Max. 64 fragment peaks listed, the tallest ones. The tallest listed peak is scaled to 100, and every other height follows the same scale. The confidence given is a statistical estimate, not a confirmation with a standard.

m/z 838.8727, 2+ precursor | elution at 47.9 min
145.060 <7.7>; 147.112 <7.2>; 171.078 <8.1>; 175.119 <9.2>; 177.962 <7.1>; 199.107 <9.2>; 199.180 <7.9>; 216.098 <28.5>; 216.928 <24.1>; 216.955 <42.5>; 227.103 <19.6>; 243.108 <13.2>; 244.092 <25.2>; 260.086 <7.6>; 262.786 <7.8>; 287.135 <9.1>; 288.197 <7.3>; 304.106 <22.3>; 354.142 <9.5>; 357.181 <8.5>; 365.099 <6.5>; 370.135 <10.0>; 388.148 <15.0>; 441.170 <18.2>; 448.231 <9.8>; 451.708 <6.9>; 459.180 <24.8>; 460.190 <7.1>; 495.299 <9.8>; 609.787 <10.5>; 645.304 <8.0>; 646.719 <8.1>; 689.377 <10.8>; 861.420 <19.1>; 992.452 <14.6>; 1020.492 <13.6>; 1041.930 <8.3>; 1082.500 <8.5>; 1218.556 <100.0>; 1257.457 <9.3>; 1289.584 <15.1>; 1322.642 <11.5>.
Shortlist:
- GDSGAAPEMGDQLC(cam)LR, 99%
Elemental formula: C66H109N21O26S2
Theoretical neutral mass: 1675.7294 Da
Explained intensity: 61%
From protein: TP53-binding protein 1 (TP53BP1, E1BDS6)
Position in protein: 967-982
Species: Bos taurus
Measured neutral mass: 1675.731 Da
Labelled peaks:
145.060 <7.7> <a2>; 147.112 <7.2> <unknown>; 171.078 <8.1> <unknown>; 175.119 <9.2> <y1>; 177.962 <7.1> <unknown>; 199.107 <9.2> <int(PE-28)>; 199.180 <7.9> <unknown>; 216.098 <28.5> <int(SGA)>; 216.928 <24.1> <unknown>; 216.955 <42.5> <unknown>; 227.103 <19.6> <int(PE)>; 243.108 <13.2> <unknown>; 244.092 <25.2> <int(DQ)>; 260.086 <7.6> <b3>; 262.786 <7.8> <unknown>; 287.135 <9.1> <int(SGAA)>; 288.197 <7.3> <y2>; 304.106 <22.3> <unknown>; 354.142 <9.5> <unknown>; 357.181 <8.5> <unknown>; 365.099 <6.5> <unknown>; 370.135 <10.0> <b5-18>; 388.148 <15.0> <b5>; 441.170 <18.2> <b6-18>; 448.231 <9.8> <y3>; 451.708 <6.9> <unknown>; 459.180 <24.8> <b6>; 460.190 <7.1> <unknown>; 495.299 <9.8> <unknown>; 609.787 <10.5> <y10^2>; 645.304 <8.0> <y11^2>; 646.719 <8.1> <unknown>; 689.377 <10.8> <y5>; 861.420 <19.1> <y7>; 992.452 <14.6> <y8>; 1020.492 <13.6> <unknown>; 1041.930 <8.3> <unknown>; 1082.500 <8.5> <unknown>; 1218.556 <100.0> <y10>; 1257.457 <9.3> <unknown>; 1289.584 <15.1> <y11>; 1322.642 <11.5> <unknown>.

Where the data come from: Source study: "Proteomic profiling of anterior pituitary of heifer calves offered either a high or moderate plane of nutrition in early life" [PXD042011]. Sample species: Bos taurus. Sample details: material: anterior pituitary; treatment: high plane of nutrition; time: 21 weeks of age. The digest was prepared with trypsin. Note that the data were acquired on Q Exactive HF with HCD fragmentation.